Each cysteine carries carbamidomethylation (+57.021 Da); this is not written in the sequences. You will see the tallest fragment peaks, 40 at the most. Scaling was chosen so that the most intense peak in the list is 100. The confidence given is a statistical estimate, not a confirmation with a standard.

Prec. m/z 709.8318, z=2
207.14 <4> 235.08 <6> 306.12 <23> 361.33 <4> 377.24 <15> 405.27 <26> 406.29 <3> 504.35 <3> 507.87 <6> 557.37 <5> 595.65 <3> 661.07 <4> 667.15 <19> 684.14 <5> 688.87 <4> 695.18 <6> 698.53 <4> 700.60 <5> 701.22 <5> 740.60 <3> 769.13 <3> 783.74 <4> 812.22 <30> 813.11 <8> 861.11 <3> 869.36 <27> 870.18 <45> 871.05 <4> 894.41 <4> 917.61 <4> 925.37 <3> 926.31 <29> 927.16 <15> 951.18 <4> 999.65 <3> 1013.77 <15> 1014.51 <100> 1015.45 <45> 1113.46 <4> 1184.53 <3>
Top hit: AYAVPMDFYWR, very strong
PTMs: none | Chemical formula: C69H91N15O16S | Error: +0.1 ppm | Cleavages seen: 5 of 10 | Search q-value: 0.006 | Precursor neutral mass: 1417.649 Da | Stretches of unproven order: A1-Y2, M6-Y9, W10-R11
Fragment annotation: 207.14 a2, 235.08 b2, 306.12 b3, 361.33 y2, 377.24 a4, 405.27 b4, 406.29 b4 iso1, 507.87 y7(2+), 557.37 y8(2+), 917.61 y6, 1014.51 y7, 1015.45 y7 iso1, 1113.46 y8, 1184.53 y9

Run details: Organisms in this study: Synechococcus sp. and Picosynechococcus sp. PCC 7002. Sample conditions: strain: PCC 7002; material: cells; medium: A+ medium, 37 °C, continuous light; treatment: biotin-phenol 2.5 mM 30 min then H2O2 10 mM 1 min (APEX2 labelling); extract: streptavidin enrichment of biotinylated proteins, on-bead trypsin digest. Protease for the digest: trypsin. Run on Q Exactive HF-X. MS2 resolution: low (0.5 m/z tolerance).